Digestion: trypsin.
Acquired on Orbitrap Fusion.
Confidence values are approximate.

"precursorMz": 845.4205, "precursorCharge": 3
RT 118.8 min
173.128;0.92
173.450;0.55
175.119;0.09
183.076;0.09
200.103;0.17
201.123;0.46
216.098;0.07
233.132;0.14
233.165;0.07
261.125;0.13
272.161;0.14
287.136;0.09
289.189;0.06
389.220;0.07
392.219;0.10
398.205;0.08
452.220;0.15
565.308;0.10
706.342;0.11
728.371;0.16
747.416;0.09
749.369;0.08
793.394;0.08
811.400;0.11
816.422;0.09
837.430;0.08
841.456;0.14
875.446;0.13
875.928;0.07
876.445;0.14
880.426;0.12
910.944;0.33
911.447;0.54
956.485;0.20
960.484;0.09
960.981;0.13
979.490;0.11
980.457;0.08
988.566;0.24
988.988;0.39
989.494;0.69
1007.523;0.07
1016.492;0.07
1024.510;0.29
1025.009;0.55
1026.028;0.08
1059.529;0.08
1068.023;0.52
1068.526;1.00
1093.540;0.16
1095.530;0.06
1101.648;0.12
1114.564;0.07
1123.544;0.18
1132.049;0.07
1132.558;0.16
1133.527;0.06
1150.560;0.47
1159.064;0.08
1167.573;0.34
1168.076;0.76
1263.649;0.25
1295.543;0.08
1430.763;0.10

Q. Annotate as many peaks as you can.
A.
m/z 175.12: y1 +R
m/z 452.22: y3 +YN
m/z 565.31: y4 +L
m/z 728.37: y5 +Y
m/z 841.46: y6 +L
m/z 956.49: y7 +D
m/z 1093.54: y8 +H
m/z 1150.56: y9 +G
m/z 1263.65: y10 +L
m/z 910.94: y15^2
m/z 960.48: y16^2 +V
m/z 988.99: y17^2 +G
m/z 1024.51: y18^2 +A
m/z 1068.02: y19^2 +S
m/z 1132.05: y20^2 +Q
m/z 1167.57: y21^2 +A
m/z 201.12: b2 +TV
m/z 272.16: b3 +A
m/z 1123.54: b21^2
m/z 1132.56: y9-H2O
m/z 1133.53: y9-NH3
m/z 1159.06: y21-NH3^2
m/z 173.13: a2
m/z 200.10: int(AQ)
m/z 216.10: int(QS)
m/z 287.14: int(AQS)
m/z 911.45: y15^2 13C
m/z 960.98: y16^2 13C
m/z 989.49: y17^2 13C
m/z 1025.01: y18^2 13C
m/z 1068.53: y19^2 13C
m/z 1168.08: y21^2 13C

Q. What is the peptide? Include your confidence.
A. TVAQSAGVAEEDILGHDLYLYNR
How sure: very strong
Runners-up: none in contention

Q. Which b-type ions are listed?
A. b2, b3 and b21.

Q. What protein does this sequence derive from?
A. M18 family aminopeptidase (CLOSTASPAR_05849, C0D999, [Clostridium] asparagiforme), residues 193 to 215.